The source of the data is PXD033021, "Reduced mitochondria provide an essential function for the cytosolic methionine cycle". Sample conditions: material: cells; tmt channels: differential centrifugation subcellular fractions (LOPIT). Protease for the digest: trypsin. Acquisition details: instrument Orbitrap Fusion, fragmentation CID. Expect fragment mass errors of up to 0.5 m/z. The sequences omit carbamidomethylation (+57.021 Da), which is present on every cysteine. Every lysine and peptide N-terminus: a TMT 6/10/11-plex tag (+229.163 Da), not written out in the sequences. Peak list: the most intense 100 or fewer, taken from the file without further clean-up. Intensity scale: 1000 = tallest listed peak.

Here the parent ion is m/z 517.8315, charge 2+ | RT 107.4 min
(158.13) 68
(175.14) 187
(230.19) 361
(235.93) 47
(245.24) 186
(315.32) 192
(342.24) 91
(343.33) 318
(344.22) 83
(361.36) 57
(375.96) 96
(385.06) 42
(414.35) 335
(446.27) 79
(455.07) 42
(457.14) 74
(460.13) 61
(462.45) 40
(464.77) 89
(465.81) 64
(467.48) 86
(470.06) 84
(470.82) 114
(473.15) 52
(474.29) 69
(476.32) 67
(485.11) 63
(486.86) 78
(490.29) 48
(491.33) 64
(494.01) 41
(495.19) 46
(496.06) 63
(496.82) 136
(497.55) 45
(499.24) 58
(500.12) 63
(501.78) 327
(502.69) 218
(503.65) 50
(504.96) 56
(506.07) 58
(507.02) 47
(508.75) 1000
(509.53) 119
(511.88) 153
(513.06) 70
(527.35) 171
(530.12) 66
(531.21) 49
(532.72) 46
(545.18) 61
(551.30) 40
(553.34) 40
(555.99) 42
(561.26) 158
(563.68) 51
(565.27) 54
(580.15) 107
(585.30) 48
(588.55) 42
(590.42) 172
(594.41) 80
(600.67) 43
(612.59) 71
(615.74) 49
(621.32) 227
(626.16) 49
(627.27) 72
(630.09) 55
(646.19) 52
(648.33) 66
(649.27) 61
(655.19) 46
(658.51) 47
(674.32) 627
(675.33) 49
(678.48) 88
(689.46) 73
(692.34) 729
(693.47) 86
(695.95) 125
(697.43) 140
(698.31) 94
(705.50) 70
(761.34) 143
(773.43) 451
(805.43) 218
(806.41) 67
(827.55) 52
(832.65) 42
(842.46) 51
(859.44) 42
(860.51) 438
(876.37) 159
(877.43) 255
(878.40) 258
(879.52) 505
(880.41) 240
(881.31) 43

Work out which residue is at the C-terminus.
R, arginine.

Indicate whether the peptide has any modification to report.
Negative.

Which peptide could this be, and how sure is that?
LALFVSR (confidence 0.99)

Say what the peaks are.
175.14 y1, 315.32 a1, 343.33 b1, 414.35 b2, 490.29 y4-H2O, 508.75 p-H2O++, 527.35 b3, 621.32 y5, 674.32 b4, 692.34 y6, 693.47 y6 isotope, 773.43 b5, 842.46 b6-H2O, 860.51 b6

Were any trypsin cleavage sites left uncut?
None were missed.

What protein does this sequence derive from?
Uncharacterized protein (PAPYR_3266, A0ABQ8USC1), residues 355 to 361.

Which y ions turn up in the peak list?
y1, y5 and y6.